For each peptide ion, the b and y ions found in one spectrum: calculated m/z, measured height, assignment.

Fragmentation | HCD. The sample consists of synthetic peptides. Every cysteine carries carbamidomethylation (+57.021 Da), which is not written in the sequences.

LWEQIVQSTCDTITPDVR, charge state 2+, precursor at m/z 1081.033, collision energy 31
> 175.119 113 [y1]
> 274.187 1000 [y2]
> 300.171 497 [b2]
> 389.214 17 [y3]
> 429.213 201 [b3]
> 486.267 536 [y4]
> 557.272 351 [b4]
> 587.315 393 [y5]
> 670.356 216 [b5]
> 700.399 81 [y6]
> 769.424 99 [b6]
> 801.446 272 [y7]
> 897.483 47 [b7]
> 916.473 89 [y8]
> 1076.504 151 [y9]
> 1177.552 215 [y10]
> 1264.584 510 [y11]
> 1392.642 437 [y12]
> 1491.711 478 [y13]
> 1604.795 107 [y14]
> 1732.853 30 [y15]

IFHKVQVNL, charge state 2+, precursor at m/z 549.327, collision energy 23
> 132.102 109 [y1]
> 246.145 180 [y2]
> 261.160 125 [b2]
> 398.219 185 [b3]
> 419.251 1000 [y7++]
> 426.758 166 [b7++]
> 483.780 213 [b8++]
> 700.435 220 [y6]
> 753.441 119 [b6]
> 837.494 532 [y7]
> 852.509 195 [b7]

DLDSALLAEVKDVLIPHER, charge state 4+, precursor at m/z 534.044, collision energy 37
> 175.119 112 [y1]
> 229.118 175 [b2]
> 269.640 203 [y4++]
> 304.162 81 [y2]
> 344.145 38 [b3]
> 441.220 95 [y3]
> 538.273 1000 [y4]
> 553.819 42 [y9++]
> 651.357 175 [y5]
> 703.394 65 [y12++]
> 759.936 101 [y13++]
> 764.441 178 [y6]
> 816.478 38 [y14++]
> 863.510 90 [y7]
> 978.537 185 [y8]
> 1106.632 79 [y9]

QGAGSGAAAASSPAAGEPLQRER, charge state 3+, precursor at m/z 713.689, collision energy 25
> 175.119 54 [y1]
> 186.087 82 [b2]
> 257.124 112 [b3]
> 314.146 51 [b4]
> 399.733 42 [y6++]
> 612.328 96 [y11++]
> 655.844 47 [y12++]
> 699.360 403 [y13++]
> 734.879 564 [y14++]
> 770.397 1000 [y15++]
> 805.916 888 [y16++]
> 841.434 303 [y17++]
> 869.945 707 [y18++]
> 913.461 243 [y19++]
> 941.972 432 [y20++]
> 977.490 123 [y21++]
> 1006.001 119 [y22++]

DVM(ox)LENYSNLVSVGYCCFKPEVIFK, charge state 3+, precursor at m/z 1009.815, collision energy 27
> 147.113 99 [y1]
> 215.103 164 [b2]
> 294.181 136 [y2]
> 362.138 1000 [b3]
> 407.265 130 [y3]
> 475.222 174 [b4]
> 604.265 121 [b5]
> 732.429 229 [y6]
> 774.373 312 [y12++]
> 823.907 129 [y13++]
> 867.423 339 [y14++]
> 916.957 227 [y15++]
> 973.499 165 [y16++]
> 1030.521 210 [y17++]
> 1074.037 624 [y18++]
> 1155.568 368 [y19++]
> 1212.590 538 [y20++]
> 1277.111 240 [y21++]
> 1333.653 345 [y22++]
> 1547.739 156 [y12]

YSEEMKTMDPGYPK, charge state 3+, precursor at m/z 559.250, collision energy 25
> 147.113 35 [y1]
> 244.166 309 [y2]
> 251.103 345 [b2]
> 281.155 109 [y5++]
> 380.145 25 [b3]
> 509.188 22 [b4]
> 518.760 36 [y9++]
> 558.223 83 [b9++]
> 561.303 899 [y5]
> 584.280 129 [y10++]
> 648.802 189 [y11++]
> 676.330 106 [y6]
> 713.323 687 [y12++]
> 756.839 1000 [y13++]
> 807.371 93 [y7]
> 869.371 31 [b7]
> 908.418 151 [y8]
> 1036.513 27 [y9]
> 1269.513 33 [b11]

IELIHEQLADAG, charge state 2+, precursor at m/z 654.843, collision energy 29
> 147.076 675 [y2]
> 243.134 1000 [b2]
> 262.103 294 [y3]
> 333.140 81 [y4]
> 356.218 237 [b3]
> 432.235 451 [b7++]
> 446.225 50 [y5]
> 469.302 47 [b4]
> 488.777 306 [b8++]
> 524.295 93 [b9++]
> 574.283 18 [y6]
> 581.809 761 [b10++]
> 606.361 189 [b5]
> 617.327 48 [b11++]
> 735.404 256 [b6]
> 840.385 58 [y8]
> 863.462 924 [b7]
> 953.469 40 [y9]
> 976.546 580 [b8]
> 1047.583 442 [b9]
> 1066.553 115 [y10]
> 1162.610 623 [b10]
> 1195.595 44 [y11]